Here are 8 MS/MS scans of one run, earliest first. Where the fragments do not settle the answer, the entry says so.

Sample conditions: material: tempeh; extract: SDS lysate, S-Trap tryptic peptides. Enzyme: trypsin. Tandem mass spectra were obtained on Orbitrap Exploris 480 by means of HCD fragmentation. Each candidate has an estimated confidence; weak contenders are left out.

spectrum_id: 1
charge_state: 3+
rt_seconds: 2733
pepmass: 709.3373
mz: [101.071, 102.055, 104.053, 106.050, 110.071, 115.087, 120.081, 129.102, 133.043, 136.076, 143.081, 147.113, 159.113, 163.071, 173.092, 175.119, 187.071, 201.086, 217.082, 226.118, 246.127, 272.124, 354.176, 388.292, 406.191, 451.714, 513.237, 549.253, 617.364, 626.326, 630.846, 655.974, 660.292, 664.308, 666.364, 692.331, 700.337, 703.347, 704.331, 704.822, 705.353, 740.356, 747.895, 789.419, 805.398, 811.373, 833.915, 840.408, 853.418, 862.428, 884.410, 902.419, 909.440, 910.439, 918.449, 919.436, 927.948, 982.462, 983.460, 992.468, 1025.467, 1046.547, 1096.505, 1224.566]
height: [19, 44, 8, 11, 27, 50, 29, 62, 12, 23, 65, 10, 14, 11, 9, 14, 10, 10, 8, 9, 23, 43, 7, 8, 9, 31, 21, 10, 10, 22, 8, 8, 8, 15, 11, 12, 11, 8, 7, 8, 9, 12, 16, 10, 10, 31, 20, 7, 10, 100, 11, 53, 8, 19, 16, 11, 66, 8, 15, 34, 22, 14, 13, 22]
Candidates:
- AAEMGGDYATIKEGN[+0.9840]NDLKK - 0.90
- AAEMGGDYATIKEGNN[+0.9840]DLKK - 0.05
The doubt is over which residue is modified.
Modifications: deamidation on N15
Mass error: -4.5 ppm
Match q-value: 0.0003
Assigned peaks under the best match:
immonium E 102.055
immonium M 104.053
a2+ 115.087
y1-H2O+ 129.102
immonium Y 136.076
b2+ 143.081
y1+ 147.113
internal AT 173.092
internal EG 187.071
internal AE 201.086
b3+ 272.124
y3+ 388.292
y5+ 617.364
y11++ 630.846
b13-H2O++ 660.292
y12++ 666.364
p-H2O+++ 703.347
y13++ 747.895
y7+ 789.419
y14++ 805.398
y15++ 833.915
y16-H2O++ 853.418
y16++ 862.428
y8+ 918.449
y17-NH3++ 919.436
y17++ 927.948
y18-H2O++ 983.460
y18++ 992.468
y9+ 1046.547

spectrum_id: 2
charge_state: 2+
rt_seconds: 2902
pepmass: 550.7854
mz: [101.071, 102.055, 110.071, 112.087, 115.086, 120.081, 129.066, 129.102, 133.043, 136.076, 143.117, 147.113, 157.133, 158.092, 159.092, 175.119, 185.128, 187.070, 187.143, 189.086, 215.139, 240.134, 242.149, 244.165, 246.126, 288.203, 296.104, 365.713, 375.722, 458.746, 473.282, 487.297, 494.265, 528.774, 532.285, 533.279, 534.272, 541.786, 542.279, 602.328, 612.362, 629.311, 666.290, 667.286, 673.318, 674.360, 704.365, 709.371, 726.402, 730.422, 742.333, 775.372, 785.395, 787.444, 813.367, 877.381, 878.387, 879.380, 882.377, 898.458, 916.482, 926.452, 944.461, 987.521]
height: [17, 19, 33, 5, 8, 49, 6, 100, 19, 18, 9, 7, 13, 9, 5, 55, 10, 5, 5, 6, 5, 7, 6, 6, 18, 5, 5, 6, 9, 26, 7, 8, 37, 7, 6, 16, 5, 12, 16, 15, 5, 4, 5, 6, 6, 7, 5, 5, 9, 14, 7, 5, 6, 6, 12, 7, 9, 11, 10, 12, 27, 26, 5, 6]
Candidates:
- C[+39.9949]TLNRNALR - 0.60
- something else - 0.40
Assigned peaks:
immonium R-NH3 112.087
y1-NH3+ 158.092
y1+ 175.119
y2+ 288.203
y4+ 473.282
p-H2O++ 541.786
y5-NH3+ 612.362
y6-NH3+ 726.402
b6+ 742.333
b7+ 813.367
a8+ 898.458
b8+ 926.452

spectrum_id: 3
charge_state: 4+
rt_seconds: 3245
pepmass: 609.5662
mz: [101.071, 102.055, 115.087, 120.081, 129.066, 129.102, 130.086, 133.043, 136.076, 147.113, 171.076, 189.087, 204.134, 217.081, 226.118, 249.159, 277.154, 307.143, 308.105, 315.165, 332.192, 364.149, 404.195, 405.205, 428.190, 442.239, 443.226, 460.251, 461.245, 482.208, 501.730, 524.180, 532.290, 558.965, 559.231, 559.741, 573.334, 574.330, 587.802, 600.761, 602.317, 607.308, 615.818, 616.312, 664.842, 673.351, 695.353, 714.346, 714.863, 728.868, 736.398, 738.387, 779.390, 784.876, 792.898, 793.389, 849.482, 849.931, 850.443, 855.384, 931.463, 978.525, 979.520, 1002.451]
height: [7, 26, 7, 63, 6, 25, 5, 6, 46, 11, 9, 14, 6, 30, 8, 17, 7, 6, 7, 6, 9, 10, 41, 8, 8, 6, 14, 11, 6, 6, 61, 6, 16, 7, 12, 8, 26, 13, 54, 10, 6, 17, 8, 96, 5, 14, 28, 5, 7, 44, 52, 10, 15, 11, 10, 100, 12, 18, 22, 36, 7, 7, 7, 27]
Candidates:
- NALRRPSYTN[+0.9840]GPQEIYIQQGK isolated at M+1 - 0.90
Modifications: deamidation on N10
Assigned peaks:
immonium Q 101.071
immonium E 102.055
y1-H2O+ 129.102
y1-NH3+ 130.086
immonium Y 136.076
y1+ 147.113
internal TN[+0.9840]-CO 189.087
y2+ 204.134
internal TN[+0.9840] 217.081
internal PQ 226.118
internal IY-CO 249.159
internal IY 277.154
y3-NH3+ 315.165
y3+ 332.192
y4-H2O+ 442.239
y4-NH3+ 443.226
y4+ 460.251
y5+ 573.334
b10++ 587.802
y10++ 602.317
b11-H2O++ 607.308
b11++ 616.312
b12++ 664.842
b13++ 728.868
y6+ 736.398
b14-NH3++ 784.876
b14++ 793.389
y7+ 849.482
b15++ 849.931
b16++ 931.463
y8+ 978.525
y8+ M+1 979.520

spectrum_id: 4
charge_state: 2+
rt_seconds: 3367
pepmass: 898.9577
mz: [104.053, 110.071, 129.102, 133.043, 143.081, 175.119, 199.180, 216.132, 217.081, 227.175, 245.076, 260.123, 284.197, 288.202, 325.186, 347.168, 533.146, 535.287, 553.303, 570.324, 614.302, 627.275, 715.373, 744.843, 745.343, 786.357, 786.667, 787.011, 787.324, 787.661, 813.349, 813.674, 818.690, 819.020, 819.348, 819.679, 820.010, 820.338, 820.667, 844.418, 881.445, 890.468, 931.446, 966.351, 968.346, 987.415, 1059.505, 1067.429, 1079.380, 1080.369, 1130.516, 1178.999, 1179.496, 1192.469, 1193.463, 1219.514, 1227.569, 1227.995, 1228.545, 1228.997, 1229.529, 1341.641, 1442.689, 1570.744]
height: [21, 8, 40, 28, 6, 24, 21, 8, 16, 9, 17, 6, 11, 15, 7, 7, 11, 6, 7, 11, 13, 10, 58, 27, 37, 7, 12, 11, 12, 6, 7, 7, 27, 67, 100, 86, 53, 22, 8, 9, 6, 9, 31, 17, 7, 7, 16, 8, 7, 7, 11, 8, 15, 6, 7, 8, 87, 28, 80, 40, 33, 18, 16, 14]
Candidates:
- IIGATNPAQSEPGTIRGD - 0.99
Modifications: none
Mass error: -3.1 ppm
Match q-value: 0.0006
Assigned peaks:
a2+ 199.180
b2+ 227.175
b3+ 284.197
y3+ 347.168
b6-NH3+ 553.303
b6+ 570.324
y12++ 614.302
y7+ 715.373
y8+ 844.418
y9+ 931.446
y10+ 1059.505
y13+ 1341.641
y14+ 1442.689
y16+ 1570.744

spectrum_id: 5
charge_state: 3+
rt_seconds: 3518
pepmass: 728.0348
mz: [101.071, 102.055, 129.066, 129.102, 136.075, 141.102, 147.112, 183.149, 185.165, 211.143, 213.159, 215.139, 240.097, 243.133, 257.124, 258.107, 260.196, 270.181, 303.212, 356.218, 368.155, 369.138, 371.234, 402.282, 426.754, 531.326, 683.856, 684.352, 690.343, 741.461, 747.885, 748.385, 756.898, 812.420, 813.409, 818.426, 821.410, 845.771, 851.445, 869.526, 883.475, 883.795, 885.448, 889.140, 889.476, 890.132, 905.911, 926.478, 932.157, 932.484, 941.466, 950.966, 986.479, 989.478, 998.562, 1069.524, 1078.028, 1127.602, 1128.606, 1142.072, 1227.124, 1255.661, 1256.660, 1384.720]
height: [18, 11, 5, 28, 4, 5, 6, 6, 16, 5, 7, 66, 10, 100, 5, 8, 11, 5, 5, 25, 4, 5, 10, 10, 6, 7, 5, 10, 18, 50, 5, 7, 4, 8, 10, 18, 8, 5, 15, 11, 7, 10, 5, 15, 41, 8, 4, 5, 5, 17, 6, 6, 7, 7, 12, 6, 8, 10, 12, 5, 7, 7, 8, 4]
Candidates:
- EQQQRQQQEEQPLEVRK isolated at M+1 - 0.35
- EQQQRQ[+0.9840]QQEEQPLEVRK - 0.20
- EQQQRQQ[+0.9840]QEEQPLEVRK - 0.20
- EQQQ[+0.9840]RQQQEEQPLEVRK - 0.15
- something else - 0.10
The 1 Da shift has two readings: isotope or deamidation.
Assigned peaks under the best match:
immonium Q 101.071
a1+ 102.055
y1-H2O+ 129.102
y1+ 147.112
b2-H2O+ 240.097
b2+ 258.107
y2+ 303.212
b3-H2O+ 368.155
b3-NH3+ 369.138
y6++ 371.234
y3+ 402.282
y7-NH3++ 426.754
y4+ 531.326
y11-NH3++ 683.856
y11-NH3++ M+1 684.352
y6+ 741.461
y12-NH3++ 747.885
y12-NH3++ M+1 748.385
y7+ 869.526
y14-H2O++ 889.476
y8+ 998.562
y9+ 1127.602
y9+ M+1 1128.606
y10+ 1255.661
y10+ M+1 1256.660

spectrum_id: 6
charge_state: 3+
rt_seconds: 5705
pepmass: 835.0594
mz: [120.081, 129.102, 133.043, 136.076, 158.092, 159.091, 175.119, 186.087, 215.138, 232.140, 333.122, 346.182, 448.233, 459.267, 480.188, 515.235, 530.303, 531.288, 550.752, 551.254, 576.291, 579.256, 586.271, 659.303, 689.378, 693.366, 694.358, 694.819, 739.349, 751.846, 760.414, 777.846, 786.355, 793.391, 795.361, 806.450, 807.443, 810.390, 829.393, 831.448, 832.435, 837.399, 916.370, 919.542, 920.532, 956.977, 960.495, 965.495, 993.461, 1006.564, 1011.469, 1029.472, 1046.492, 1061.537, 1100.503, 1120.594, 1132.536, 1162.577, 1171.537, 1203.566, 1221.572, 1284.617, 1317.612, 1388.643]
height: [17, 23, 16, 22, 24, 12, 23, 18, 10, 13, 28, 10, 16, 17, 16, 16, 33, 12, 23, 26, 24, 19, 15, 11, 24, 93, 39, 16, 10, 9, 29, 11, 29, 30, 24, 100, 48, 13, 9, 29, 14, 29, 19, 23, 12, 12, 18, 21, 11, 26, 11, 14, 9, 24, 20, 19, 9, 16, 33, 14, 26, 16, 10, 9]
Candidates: unknown

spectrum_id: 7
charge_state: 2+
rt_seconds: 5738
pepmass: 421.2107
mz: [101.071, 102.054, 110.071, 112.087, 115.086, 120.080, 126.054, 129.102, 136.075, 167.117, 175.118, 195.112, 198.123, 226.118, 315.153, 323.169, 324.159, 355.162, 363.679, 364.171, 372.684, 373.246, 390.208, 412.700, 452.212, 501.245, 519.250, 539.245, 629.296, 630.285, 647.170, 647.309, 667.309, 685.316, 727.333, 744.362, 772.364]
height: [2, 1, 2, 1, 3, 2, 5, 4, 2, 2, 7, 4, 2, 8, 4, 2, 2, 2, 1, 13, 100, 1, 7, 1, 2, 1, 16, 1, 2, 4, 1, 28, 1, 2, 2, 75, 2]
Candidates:
- PPQESQR - 0.99
Modifications: none
Mass error: -2.5 ppm
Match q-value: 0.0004
Assigned peaks:
immonium Q 101.071
immonium E 102.054
immonium R-NH3 112.087
a2+ 167.117
y1+ 175.118
b2+ 195.112
internal PQ-CO 198.123
internal PQ 226.118
y5-H2O++ 315.153
b3+ 323.169
y5++ 324.159
internal PQE 355.162
y6-H2O++ 363.679
y6-NH3++ 364.171
y6++ 372.684
y3+ 390.208
p-NH3++ 412.700
b4+ 452.212
y4+ 519.250
b5+ 539.245
y5-H2O+ 629.296
y5-NH3+ 630.285
y5+ 647.309
b6+ 667.309
y6-NH3+ 727.333
y6+ 744.362

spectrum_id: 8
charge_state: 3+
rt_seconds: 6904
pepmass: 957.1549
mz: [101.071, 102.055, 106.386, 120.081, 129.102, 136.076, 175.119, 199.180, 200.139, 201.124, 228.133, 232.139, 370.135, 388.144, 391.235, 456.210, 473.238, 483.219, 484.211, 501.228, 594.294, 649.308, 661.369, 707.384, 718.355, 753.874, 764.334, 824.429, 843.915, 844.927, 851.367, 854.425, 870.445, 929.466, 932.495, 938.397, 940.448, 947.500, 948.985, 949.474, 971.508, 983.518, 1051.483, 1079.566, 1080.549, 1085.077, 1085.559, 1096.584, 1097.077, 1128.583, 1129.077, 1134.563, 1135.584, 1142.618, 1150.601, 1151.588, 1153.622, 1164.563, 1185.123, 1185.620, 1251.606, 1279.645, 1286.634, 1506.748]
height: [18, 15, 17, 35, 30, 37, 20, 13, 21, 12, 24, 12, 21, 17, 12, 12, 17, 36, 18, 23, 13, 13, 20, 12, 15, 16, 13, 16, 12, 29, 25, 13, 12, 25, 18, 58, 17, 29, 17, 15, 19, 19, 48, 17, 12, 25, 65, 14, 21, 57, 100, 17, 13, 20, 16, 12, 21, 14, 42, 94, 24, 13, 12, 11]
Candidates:
- EGSNILSGFAPEFLKEAFGVNM[+15.9949]QIVR - 0.90
Modifications: oxidation on M22
Mass error: -1.8 ppm
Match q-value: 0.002
Assigned peaks:
immonium Q 101.071
a1+ 102.055
immonium F 120.081
y1+ 175.119
b4-H2O+ 370.135
b4+ 388.144
a5+ 473.238
b5-H2O+ 483.219
b5-NH3+ 484.211
b5+ 501.228
y8+ 932.495
y16++ 947.500
y9+ 1079.566
y19++ 1085.077
y20-CH4SO++ 1096.584
y20-CH4SO++ M+1 1097.077
y20++ 1128.583
y20++ M+1 1129.077
y10+ 1150.601
y21++ 1185.123
y21++ M+1 1185.620
y11+ 1279.645